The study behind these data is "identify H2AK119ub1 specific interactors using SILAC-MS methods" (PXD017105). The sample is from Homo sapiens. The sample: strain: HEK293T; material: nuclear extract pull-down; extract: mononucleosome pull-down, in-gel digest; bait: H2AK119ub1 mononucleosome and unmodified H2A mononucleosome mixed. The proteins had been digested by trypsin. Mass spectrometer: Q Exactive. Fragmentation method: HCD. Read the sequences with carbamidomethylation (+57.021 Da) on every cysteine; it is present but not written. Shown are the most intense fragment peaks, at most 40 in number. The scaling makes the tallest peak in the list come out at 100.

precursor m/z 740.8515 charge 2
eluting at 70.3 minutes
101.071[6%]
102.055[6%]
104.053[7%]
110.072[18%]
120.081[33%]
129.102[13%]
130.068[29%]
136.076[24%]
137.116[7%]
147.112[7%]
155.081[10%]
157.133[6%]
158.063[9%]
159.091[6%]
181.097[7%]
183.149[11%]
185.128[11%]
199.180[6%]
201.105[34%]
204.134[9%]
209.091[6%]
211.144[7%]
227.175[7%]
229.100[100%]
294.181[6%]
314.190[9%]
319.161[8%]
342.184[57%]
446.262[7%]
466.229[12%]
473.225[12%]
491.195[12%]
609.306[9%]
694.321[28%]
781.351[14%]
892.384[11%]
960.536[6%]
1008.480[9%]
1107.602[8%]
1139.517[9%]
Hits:
- (+26)-MAIMVQSPMFDGK (90%)
Calculated monoisotopic mass: 1479.6924 Da
Matched intensity: 75%
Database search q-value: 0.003
Taxon: Homo sapiens
Precursor neutral mass: 1479.688 Da
Order not shown by the fragments: V5-Q6, P8-M9
Peak assignments:
ion	m/z
imm Q	101.071
imm M	104.053
imm F	120.081
y1-H2O	129.102
a1	130.068
y1	147.112
internal AI-CO	157.133
b1	158.063
internal AI	185.128
a2	201.105
y2	204.134
b2	229.100
a3	314.190
y3	319.161
b3	342.184
y4	466.229
b4	473.225
internal PMFD	491.195
y6	694.321
y7	781.351
y8-NH3	892.384
y9	1008.480
y10	1139.517